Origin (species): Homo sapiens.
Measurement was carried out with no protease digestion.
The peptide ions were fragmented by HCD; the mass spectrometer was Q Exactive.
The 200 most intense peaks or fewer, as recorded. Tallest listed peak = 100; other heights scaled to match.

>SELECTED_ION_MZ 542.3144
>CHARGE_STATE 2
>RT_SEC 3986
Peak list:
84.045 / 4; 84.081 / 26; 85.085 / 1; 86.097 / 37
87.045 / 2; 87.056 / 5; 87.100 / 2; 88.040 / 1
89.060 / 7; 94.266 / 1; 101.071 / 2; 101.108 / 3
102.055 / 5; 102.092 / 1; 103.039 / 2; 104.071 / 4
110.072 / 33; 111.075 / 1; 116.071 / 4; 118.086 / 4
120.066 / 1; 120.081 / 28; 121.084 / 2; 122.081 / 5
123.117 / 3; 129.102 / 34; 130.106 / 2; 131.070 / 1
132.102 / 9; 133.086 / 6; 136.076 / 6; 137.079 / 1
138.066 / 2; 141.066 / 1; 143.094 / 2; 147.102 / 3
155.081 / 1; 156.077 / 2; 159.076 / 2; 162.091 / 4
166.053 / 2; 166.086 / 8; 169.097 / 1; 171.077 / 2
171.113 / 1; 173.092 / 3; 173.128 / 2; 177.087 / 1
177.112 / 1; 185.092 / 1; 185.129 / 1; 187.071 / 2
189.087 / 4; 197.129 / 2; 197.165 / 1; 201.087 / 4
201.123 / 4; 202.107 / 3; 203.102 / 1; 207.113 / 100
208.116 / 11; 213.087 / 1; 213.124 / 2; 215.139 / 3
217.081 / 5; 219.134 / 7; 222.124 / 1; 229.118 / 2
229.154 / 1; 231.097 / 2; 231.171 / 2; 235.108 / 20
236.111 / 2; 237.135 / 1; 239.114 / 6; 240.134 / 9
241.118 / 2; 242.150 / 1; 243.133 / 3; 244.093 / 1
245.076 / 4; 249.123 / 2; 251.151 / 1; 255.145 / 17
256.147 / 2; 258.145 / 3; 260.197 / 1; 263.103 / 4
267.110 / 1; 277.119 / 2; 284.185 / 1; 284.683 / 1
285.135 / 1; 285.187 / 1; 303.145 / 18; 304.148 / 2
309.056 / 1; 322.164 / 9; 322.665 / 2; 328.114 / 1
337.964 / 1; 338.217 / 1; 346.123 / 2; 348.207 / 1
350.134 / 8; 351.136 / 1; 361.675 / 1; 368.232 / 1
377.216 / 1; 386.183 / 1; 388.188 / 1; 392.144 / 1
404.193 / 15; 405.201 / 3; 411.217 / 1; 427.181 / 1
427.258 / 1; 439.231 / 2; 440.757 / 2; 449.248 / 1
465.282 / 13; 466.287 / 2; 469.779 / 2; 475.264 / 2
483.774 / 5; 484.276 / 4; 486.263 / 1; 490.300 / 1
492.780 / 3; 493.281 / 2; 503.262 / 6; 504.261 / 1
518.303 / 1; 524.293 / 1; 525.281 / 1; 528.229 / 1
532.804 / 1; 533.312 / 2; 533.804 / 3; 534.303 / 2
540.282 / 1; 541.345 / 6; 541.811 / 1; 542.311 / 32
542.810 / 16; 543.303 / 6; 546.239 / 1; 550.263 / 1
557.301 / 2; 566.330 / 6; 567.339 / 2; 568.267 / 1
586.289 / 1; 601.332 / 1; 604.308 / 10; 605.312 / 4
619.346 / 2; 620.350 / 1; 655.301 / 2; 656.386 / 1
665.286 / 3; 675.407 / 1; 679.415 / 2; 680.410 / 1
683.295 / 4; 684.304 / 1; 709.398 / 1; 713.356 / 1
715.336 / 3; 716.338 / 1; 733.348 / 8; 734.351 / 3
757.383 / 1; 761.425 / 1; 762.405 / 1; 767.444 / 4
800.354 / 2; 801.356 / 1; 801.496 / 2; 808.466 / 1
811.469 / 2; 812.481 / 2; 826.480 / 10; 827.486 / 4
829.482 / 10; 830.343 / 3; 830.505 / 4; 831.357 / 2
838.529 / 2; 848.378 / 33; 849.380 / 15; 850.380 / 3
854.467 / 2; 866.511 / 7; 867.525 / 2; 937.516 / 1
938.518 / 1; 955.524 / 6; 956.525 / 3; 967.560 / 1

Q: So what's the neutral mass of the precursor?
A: Subtract 1.00728 from the m/z and multiply the result by 2: 1082.614 Da.

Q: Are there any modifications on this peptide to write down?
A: No, none.

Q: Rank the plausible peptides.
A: KEFLTPLHV, 99%

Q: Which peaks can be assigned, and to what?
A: 84.045: immonium E-18 | 84.081: immonium K-17 | 85.085: immonium K-17 13C | 86.097: immonium L/I | 87.100: immonium L/I 13C | 101.108: a1 | 102.055: immonium E | 110.072: immonium H | 111.075: immonium H 13C | 118.086: y1 | 120.081: immonium F | 121.084: immonium F 13C | 237.135: y2-18 | 240.134: b2-18 | 241.118: b2-17 | 255.145: y2 | 256.147: y2 13C | 258.145: b2 | 368.232: y3 | 377.216: a3 | 388.188: b3-17 | 449.248: internal TPLH | 465.282: y4 | 466.287: y4 13C | 475.264: b8-17^2 | 483.774: b8^2 | 484.276: b8^2 13C | 490.300: a4 | 518.303: b4 | 533.312: prec-18^2 | 533.804: prec-17^2 | 534.303: prec-17^2 13C | 542.311: prec^2 | 542.810: prec^2 13C | 566.330: y5 | 567.339: y5 13C | 601.332: b5-18 | 619.346: b5 | 620.350: b5 13C | 679.415: y6 | 808.466: y7-18 | 811.469: b7-18 | 826.480: y7 | 827.486: y7 13C | 829.482: b7 | 937.516: y8-18 | 938.518: y8-18 13C | 955.524: y8 | 956.525: y8 13C

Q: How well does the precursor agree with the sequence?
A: With a calculated m/z of 542.3135, the error comes to +1.7 ppm.

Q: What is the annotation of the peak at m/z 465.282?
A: m/z: 465.282 | Ion: y4 | Description: the last 4 residues (PLHV), charge 1+